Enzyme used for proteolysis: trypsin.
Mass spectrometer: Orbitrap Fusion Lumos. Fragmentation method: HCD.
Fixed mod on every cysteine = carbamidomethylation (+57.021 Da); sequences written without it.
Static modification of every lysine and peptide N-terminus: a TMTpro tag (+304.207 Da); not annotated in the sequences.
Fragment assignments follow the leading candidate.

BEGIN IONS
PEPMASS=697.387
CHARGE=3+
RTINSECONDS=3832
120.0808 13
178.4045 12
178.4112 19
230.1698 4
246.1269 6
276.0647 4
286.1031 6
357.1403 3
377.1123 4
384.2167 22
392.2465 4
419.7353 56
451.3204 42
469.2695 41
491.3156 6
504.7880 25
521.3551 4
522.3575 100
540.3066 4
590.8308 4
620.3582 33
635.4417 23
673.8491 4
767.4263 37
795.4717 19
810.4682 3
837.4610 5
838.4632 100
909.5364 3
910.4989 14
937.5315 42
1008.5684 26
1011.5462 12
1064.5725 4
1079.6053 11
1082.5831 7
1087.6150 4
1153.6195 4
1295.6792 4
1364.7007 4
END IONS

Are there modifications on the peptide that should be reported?
No modification to report.

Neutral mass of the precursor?
2089.139 Da, which is the difference m/z − 1.00728 multiplied by 3.

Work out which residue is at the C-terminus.
That is lysine (K).

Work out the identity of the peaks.
120.0808 is Imm-F | 276.0647 is internal DC | 377.1123 is internal TDC | 392.2465 is b1 | 451.3204 is y1 | 491.3156 is b2 | 522.3575 is y2 | 620.3582 is b3 | 635.4417 is y3 | 767.4263 is b4 | 795.4717 is y4 | 810.4682 is a5 | 838.4632 is b5 | 909.5364 is a6 | 910.4989 is y5 | 937.5315 is b6 | 1008.5684 is b7 | 1011.5462 is y6 | 1064.5725 is y7-H2O | 1079.6053 is b8 | 1082.5831 is y7 | 1153.6195 is y8 | 1295.6792 is b10

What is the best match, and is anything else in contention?
SVEFAVAATDCIAK (near certain)

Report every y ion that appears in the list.
y1, y2, y3, y4, y5, y6, y7 and y8.

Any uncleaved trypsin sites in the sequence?
There are none.

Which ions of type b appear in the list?
b1, b2, b3, b4, b5, b6, b7, b8 and b10.

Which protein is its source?
Alpha-2-HS-glycoprotein (AHSG, P12763, Bos taurus), residues 198 to 211.